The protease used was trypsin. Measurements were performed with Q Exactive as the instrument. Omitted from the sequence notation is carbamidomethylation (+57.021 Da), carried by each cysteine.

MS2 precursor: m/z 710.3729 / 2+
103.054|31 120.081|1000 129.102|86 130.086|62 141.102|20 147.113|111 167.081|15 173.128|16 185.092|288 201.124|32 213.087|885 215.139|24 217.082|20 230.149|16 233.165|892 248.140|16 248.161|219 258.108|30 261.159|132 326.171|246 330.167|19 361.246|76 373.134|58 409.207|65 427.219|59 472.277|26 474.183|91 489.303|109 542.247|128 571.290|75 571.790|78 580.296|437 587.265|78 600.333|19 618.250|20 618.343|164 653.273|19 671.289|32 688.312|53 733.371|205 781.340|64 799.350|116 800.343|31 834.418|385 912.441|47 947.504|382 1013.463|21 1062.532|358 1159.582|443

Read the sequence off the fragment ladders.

Precursor m/z 710.3729, charge 2+, neutral mass 1418.731 Da.

y ions, from the C-terminus, starting at water plus a proton (19.018):
y1 147.113: +128.095 = K
y2 248.161: +101.048 = T
y3 361.246: +113.085 = L/I
y4 489.303: +128.057 = Q
y5 618.343: +129.040 = E
y6 733.371: +115.028 = D
y7 834.418: +101.047 = T
y8 947.504: +113.086 = L/I
y9 1062.532: +115.028 = D
y10 1159.582: +97.050 = P
Mass difference, last y ion to MH+: 260.16 = possibly F + L/I

What the steps support is [260.16 Da]PDLTDEQLTK; they leave the rest open. L is written for L/I.

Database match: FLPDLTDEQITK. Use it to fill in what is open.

260.16 = FL (calculated 260.152)
Peptide mass: 1418.729 Da (calculated).

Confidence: 99%
Ion assignments:
120.081: imm F
129.102: y1-H2O
130.086: y1-NH3
147.113: y1
185.092: internal PD-CO
213.087: internal PD
215.139: internal LT
217.082: internal TD
230.149: y2-H2O
233.165: a2
248.161: y2
258.108: internal EQ
261.159: b2
326.171: internal LPD
330.167: internal DLT
361.246: y3
373.134: internal DEQ
427.219: internal PDLT
472.277: y4-NH3
474.183: internal TDEQ
489.303: y4
542.247: internal PDLTD
571.290: y10-H2O++
571.790: y10-H2O++ iso1
580.296: y10++
600.333: y5-H2O
618.343: y5
671.289: internal PDLTDE
733.371: y6
834.418: y7
947.504: y8
1062.532: y9
1159.582: y10